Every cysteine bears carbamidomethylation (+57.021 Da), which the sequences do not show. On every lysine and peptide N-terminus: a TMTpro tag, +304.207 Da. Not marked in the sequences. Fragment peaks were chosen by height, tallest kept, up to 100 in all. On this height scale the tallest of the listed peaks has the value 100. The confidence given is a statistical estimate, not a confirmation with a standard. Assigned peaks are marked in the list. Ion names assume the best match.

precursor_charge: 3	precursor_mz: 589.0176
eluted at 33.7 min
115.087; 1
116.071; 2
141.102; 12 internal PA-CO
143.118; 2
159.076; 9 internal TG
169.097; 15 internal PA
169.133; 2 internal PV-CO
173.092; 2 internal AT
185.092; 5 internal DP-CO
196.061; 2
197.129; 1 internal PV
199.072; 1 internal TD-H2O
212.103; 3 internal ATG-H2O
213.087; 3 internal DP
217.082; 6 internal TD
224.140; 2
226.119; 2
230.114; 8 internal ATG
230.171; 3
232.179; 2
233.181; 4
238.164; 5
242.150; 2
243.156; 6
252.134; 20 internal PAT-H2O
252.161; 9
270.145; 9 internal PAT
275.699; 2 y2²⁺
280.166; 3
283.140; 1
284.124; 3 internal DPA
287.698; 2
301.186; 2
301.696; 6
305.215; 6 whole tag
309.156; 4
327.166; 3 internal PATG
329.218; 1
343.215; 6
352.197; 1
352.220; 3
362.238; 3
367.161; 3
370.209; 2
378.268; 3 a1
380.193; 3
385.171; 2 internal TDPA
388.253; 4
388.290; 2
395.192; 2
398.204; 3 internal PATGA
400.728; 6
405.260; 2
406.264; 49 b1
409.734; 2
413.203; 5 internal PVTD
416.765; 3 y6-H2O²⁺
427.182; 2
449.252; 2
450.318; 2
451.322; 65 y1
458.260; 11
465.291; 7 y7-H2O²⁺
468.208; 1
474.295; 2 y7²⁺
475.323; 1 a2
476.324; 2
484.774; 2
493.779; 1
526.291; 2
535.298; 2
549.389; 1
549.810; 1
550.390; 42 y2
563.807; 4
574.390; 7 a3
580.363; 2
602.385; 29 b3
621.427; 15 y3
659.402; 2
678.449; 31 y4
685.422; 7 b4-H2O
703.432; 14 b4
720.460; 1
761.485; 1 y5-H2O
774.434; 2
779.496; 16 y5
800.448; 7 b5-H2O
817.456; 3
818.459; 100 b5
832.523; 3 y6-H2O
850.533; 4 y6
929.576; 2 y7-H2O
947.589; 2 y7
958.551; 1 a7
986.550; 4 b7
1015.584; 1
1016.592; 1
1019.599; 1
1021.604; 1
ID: TPVTDPATGAVK (prob. 0.99)
Modifications: only the fixed ones
Chemical formula: C66[13C]14H135N15[15N]4O24
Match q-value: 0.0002
Source protein: Very long-chain specific acyl-CoA dehydrogenase, mitochondrial (ACADVL, P49748)
Location: 265-276
Organism: Homo sapiens
Order taken from the database: P2-V3

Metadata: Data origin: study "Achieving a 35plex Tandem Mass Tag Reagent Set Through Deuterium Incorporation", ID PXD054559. Source species: Homo sapiens. Experimental condition: material: cells. Enzymatic digestion was performed using trypsin. Spectra were acquired by HCD fragmentation.